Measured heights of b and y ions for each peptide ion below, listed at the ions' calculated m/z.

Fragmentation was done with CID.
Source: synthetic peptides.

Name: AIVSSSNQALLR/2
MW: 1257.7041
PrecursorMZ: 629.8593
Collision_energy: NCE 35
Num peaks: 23
185.128 6 b2
284.197 15 b3
288.203 33 y2
371.229 12 b4
401.287 17 y3
444.749 3 y8^2
458.261 5 b5
472.324 16 y4
488.265 7 y9^2
537.799 100 y10^2
545.293 12 b6
594.341 7 y11^2
600.383 12 y5
659.336 3 b7
714.426 17 y6
787.394 11 b8
801.458 31 y7
858.432 11 b9
888.490 34 y8
971.516 28 b10
975.522 72 y9
1074.590 16 y10
1084.600 17 b11

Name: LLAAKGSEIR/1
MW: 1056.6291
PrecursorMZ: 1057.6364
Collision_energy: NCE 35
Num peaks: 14
298.213 4 b3
369.250 15 b4
417.246 2 y3
497.345 28 b5
504.278 10 y4
554.366 25 b6
561.299 38 y5
641.398 15 b7
689.394 28 y6
760.431 26 y7
770.441 63 b8
831.468 30 y8
883.525 100 b9
944.552 15 y9

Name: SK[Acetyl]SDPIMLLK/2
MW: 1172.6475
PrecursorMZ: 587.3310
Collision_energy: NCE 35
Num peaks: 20
258.145 29 b2
260.197 14 y2
345.177 12 b3
373.281 11 y3
401.194 2 b7^2
415.246 1 y7^2
457.736 3 b8^2
458.762 4 y8^2
460.204 12 b4
504.321 7 y4
514.278 2 b9^2
543.815 8 y9^2
557.257 3 b5
670.341 5 b6
714.458 22 y6
801.381 11 b7
829.485 19 y7
914.465 26 b8
916.517 100 y8
1027.549 12 b9

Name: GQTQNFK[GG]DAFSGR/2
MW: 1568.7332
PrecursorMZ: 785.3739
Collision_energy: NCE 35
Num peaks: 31
232.140 5 y2
287.135 3 b3
319.172 31 y3
326.656 2 y6^2
447.725 3 y7^2
459.725 3 b7^2
466.241 31 y4
517.239 1 b8^2
521.259 4 y8^2
529.237 5 b5
537.278 50 y5
552.757 5 b9^2
578.281 3 y9^2
626.291 2 b10^2
642.310 8 y10^2
652.305 100 y6
676.305 15 b6
692.834 88 y11^2
698.318 3 b12^2
756.863 13 y12^2
894.443 41 y7
918.443 30 b7
1033.470 21 b8
1041.511 32 y8
1104.507 12 b9
1155.554 44 y9
1251.575 23 b10
1283.613 11 y10
1338.607 7 b11
1384.660 10 y11
1395.629 6 b12

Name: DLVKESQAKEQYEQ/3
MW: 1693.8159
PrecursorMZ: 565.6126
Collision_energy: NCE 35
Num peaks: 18
229.118 4 b2
276.119 3 y2
328.187 3 b3
400.711 1 b7^2
436.230 3 b8^2
439.182 6 y3
500.277 7 b9^2
585.324 1 b5
620.278 3 y10^2
628.828 23 b11^2
672.356 1 b6
684.326 4 y11^2
696.284 6 y5
710.359 39 b12^2
733.860 17 y12^2
774.881 100 b13^2
800.415 3 b7
871.452 6 b8

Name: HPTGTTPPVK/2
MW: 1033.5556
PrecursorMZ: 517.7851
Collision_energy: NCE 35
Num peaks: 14
235.119 87 b2
343.234 2 y3
346.672 2 b7^2
395.198 2 b8^2
440.287 21 y4
444.732 2 b9^2
449.256 100 y9^2
494.236 1 b5
541.334 2 y5
595.283 5 b6
699.404 21 y7
800.451 70 y8
888.457 7 b9
897.504 28 y9

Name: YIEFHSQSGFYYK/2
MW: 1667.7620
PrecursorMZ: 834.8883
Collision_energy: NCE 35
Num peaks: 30
277.155 8 b2
310.176 8 y2
406.197 12 b3
473.239 15 y3
525.238 5 b9^2
553.266 6 b4
558.759 13 y9^2
598.772 2 b10^2
620.308 6 y4
632.293 36 y10^2
677.329 14 y5
680.304 3 b11^2
690.325 37 b5
696.815 62 y11^2
753.357 11 y12^2
761.836 2 b12^2
764.361 26 y6
777.357 16 b6
892.420 16 y7
905.415 11 b7
979.452 100 y8
992.447 7 b8
1049.469 6 b9
1116.511 69 y9
1196.537 19 b10
1263.579 35 y10
1359.600 25 b11
1392.622 23 y11
1505.706 2 y12
1522.664 15 b12

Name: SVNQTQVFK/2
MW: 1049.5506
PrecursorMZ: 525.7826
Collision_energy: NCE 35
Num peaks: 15
187.108 19 b2
294.181 20 y2
301.151 7 b3
375.711 1 y6^2
393.250 9 y3
429.209 11 b4
432.732 93 y7^2
482.267 5 y8^2
521.308 3 y4
622.356 39 y5
658.315 3 b6
750.414 26 y6
757.384 9 b7
864.457 100 y7
904.452 10 b8

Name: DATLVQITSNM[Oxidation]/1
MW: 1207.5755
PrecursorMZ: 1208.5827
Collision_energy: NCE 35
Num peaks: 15
367.128 3 y3
401.203 3 b4
468.176 10 y4
500.271 9 b5
581.260 19 y5
628.330 14 b6
709.319 41 y6
741.414 100 b7
808.387 13 y7
842.462 63 b8
921.471 9 y8
929.494 26 b9
1022.519 17 y9
1043.537 26 b10
1093.556 7 y10

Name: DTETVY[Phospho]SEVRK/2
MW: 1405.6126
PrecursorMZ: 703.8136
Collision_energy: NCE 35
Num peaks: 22
217.082 4 b2
303.214 9 y2
309.682 1 y5^2
346.124 4 b3
402.282 16 y3
431.197 6 y6^2
447.172 10 b4
480.731 7 y7^2
531.325 57 y4
546.241 5 b5
595.776 29 y9^2
618.357 43 y5
630.761 1 b10^2
646.300 72 y10^2
789.270 5 b6
861.387 100 y6
960.455 35 y7
1005.345 1 b8
1061.503 25 y8
1104.413 2 b9
1190.545 4 y9
1260.514 11 b10

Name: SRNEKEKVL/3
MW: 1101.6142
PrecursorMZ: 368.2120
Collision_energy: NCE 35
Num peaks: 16
132.102 24 y1
231.170 4 y2
244.140 4 b2
308.705 7 y5^2
358.183 28 b3
359.265 21 y3
372.685 2 b6^2
430.248 2 y7^2
436.733 41 b7^2
486.267 100 b8^2
487.226 24 b4
488.308 16 y4
615.321 3 b5
616.403 2 y5
744.363 4 b6
745.445 2 y6

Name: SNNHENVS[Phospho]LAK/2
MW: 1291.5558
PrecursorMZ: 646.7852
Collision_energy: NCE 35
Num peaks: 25
202.082 4 b2
218.150 13 y2
299.154 4 y5^2
316.125 1 b3
331.234 25 y3
356.175 1 y6^2
420.697 2 y7^2
453.184 33 b4
481.672 6 b8^2
489.226 14 y8^2
498.232 36 y4
538.214 14 b9^2
546.248 40 y9^2
573.732 16 b10^2
582.227 100 b5
603.269 9 y10^2
696.270 15 b6
711.344 14 y6
795.338 56 b7
840.386 9 y7
962.336 12 b8
977.445 32 y8
1075.420 11 b9
1091.488 5 y9
1146.458 36 b10